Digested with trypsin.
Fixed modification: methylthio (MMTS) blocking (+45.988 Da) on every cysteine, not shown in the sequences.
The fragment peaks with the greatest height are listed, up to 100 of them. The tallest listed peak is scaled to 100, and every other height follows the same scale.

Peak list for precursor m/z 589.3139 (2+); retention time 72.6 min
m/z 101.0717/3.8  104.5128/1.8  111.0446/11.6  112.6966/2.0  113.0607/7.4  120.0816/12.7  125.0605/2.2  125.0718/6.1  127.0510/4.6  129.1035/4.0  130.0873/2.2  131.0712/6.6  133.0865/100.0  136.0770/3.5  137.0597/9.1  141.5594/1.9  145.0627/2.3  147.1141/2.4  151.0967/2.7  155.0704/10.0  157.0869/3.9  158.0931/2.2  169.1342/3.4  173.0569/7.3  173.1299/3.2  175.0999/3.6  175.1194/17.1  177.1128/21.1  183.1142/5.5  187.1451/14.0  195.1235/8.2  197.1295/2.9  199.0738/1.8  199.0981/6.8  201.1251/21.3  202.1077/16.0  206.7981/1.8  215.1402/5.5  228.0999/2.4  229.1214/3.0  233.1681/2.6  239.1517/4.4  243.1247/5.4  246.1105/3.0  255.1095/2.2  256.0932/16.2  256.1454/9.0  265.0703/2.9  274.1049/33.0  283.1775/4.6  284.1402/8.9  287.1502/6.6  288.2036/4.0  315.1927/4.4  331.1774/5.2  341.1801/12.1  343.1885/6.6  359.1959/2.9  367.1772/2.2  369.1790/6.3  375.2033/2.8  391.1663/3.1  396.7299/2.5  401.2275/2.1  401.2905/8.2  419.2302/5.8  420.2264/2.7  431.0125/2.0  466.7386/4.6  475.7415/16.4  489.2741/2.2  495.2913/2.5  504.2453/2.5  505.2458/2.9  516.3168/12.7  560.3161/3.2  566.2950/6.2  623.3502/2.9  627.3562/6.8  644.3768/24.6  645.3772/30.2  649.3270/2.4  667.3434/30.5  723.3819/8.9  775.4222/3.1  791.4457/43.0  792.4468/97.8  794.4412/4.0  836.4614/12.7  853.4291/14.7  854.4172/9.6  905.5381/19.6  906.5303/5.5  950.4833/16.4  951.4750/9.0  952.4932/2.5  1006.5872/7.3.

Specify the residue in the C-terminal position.
R = arginine.

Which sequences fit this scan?
GDTLFQDLIR
Posterior probability: 99%

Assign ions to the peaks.
175.12 = y1; 288.20 = y2; 401.29 = y3; 516.32 = y4; 644.38 = y5; 791.45 = y6; 173.06 = b2; 274.10 = b3; 158.09 = y1-NH3; 256.09 = b3-H2O; 369.18 = b4-H2O; 145.06 = a2; 246.11 = a3; 391.17 = FQD internal; 504.25 = LFQD internal; 101.07 = imm. Q; 120.08 = imm. F

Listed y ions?
y1, y2, y3, y4, y5 and y6.

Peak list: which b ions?
b2 and b3.

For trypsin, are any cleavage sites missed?
No missed sites.